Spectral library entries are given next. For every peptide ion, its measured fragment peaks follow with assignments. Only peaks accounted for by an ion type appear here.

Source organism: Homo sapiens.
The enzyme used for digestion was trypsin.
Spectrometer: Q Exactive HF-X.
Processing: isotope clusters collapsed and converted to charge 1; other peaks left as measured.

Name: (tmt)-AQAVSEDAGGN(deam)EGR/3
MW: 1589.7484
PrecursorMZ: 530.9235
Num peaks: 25
102.06 16 Imm-E
112.09 10 Imm-R-17
158.09 18 y1-17
175.12 55 y1
215.11 6 y2-17
230.17 100 tag ion
232.14 24 y2
273.21 7 a1
301.21 20 b1
332.11 12 int. SED
361.18 59 y3
401.27 6 a2
429.27 46 b2
472.31 16 a3
476.21 8 y4
500.30 73 b3
533.23 13 y5
571.38 8 a4
590.25 35 y6
599.37 35 b4
661.29 14 y7
668.39 10 b5-18
686.41 10 b5
776.32 8 y8
930.48 10 b7
Conf.: very strong

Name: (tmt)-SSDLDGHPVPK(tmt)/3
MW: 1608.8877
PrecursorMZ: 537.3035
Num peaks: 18
110.07 91 Imm-H
167.09 9 int. GH-28
169.13 23 int. PV-28
195.09 5 int. GH
197.13 5 int. PV
230.17 58 tag ion
237.17 5 y2^2
317.20 6 b1
376.28 26 y1
471.23 3 b7^2
473.33 100 y2
519.26 24 b3
560.29 3 b9-18^2
572.40 4 y3
632.35 5 b4
669.45 12 y4
747.37 27 b5
804.40 40 b6
Conf.: very strong

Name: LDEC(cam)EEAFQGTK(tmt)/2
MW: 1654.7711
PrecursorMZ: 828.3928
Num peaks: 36
101.07 3 Imm-Q
102.06 12 Imm-E
120.08 10 Imm-F
133.04 15 Imm-C(cam)
201.09 4 int. EA
201.12 8 a2
229.12 31 b2
230.17 52 tag ion
241.08 6 int. EE-18
245.08 16 int. DE
259.09 12 int. EE
262.09 10 int. EC(cam)-28
272.07 21 int. EC(cam)-18
290.08 38 int. EC(cam)
312.12 6 int. EEA-18
330.13 8 int. EEA
340.15 4 b3-18
358.16 16 b3
376.28 44 y1
387.10 4 int. DEC(cam)-18
401.11 13 int. EC(cam)E-18
405.11 10 int. DEC(cam)
419.12 27 int. EC(cam)E
477.32 26 y2
490.16 7 int. C(cam)EEA
518.19 4 b4
534.15 4 int. DEC(cam)E
534.35 100 y3
644.39 7 y4-18
645.38 24 y4-17
662.41 50 y4
809.47 58 y5
880.51 16 y6
1009.56 18 y7
1120.59 4 y8-18
1138.60 9 y8
Conf.: very strong